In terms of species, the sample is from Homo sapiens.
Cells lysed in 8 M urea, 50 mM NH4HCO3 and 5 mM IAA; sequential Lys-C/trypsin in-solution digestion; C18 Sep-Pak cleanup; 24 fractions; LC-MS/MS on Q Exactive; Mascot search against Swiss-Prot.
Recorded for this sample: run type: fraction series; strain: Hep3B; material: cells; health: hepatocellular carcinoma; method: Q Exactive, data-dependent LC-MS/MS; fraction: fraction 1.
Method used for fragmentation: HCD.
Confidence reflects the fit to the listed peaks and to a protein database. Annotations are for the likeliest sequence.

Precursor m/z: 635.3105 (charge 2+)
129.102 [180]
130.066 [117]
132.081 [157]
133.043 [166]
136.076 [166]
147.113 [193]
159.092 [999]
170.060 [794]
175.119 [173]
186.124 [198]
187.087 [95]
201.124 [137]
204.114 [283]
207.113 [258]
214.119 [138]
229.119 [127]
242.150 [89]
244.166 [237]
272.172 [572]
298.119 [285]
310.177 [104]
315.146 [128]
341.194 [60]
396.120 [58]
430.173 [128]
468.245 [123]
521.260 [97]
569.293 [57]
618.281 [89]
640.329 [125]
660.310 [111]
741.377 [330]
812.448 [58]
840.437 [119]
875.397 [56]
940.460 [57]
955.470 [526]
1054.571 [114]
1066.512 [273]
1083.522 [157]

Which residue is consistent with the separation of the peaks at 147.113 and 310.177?
The spacing comes out at 163.064. That corresponds to tyrosine (Y), residue mass 163.063.

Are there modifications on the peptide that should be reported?
No.

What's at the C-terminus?
Lysine, symbol K.

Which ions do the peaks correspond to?
147.113 y1 +K
310.177 y2 +Y
468.245 y4 +SA
569.293 y5 +T
640.329 y6 +A
741.377 y7 +T
840.437 y8 +V
955.470 y9 +D
1083.522 y10 +Q
315.146 b2 +WQ
430.173 b3 +D
129.102 y1-H2O
1066.512 y10-NH3
298.119 b2-NH3
201.124 internal-VT
136.076 immonium Y
159.092 immonium W

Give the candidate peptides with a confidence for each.
WQDVTATSAYK, probability 99%

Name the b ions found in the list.
b2 and b3.

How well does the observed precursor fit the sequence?
The deviation from the calculated m/z of 635.3091 is +2.1 ppm.

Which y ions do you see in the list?
y1, y2, y4, y5, y6, y7, y8, y9 and y10.

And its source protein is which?
Tumor protein D52 (TPD52, P55327), residues 127 to 137.